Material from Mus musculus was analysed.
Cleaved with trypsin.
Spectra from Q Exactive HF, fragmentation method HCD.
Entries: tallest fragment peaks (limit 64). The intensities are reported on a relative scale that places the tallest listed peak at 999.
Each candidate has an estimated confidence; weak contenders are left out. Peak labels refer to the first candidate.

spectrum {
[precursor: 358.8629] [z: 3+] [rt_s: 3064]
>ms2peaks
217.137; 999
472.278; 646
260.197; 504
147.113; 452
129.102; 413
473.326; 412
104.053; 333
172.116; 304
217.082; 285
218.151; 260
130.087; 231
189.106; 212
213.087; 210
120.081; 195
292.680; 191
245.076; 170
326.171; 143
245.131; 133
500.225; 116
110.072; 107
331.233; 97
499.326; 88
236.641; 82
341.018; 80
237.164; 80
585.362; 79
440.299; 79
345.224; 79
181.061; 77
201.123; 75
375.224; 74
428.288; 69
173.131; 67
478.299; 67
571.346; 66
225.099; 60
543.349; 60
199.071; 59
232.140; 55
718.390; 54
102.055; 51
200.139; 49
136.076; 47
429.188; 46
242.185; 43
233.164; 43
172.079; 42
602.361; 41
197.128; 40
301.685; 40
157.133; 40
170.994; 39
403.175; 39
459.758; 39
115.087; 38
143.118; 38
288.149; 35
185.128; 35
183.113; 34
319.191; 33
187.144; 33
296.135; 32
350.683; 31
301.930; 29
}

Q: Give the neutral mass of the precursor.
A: First m/z − 1.00728, then × 3: 1073.567 Da.

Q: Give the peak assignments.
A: 110.072 immonium H, 120.081 immonium F, 129.102 y1-H2O, 130.087 y1-NH3, 147.113 y1, 200.139 y2-H2O, 201.123 y2-NH3, 218.151 y2, 296.135 b3, 331.233 y3, 478.299 y4, 500.225 b5

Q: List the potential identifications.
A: ASHFGPFIAK
Match confidence: very strong, 99%

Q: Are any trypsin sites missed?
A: Zero missed sites.

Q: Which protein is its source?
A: Alpha-tocopherol transfer protein-like (Ttpal, Q9D3D0), residues 198 to 207.

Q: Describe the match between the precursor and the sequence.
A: The m/z should be 358.8625 in theory, so the error is +1.0 ppm.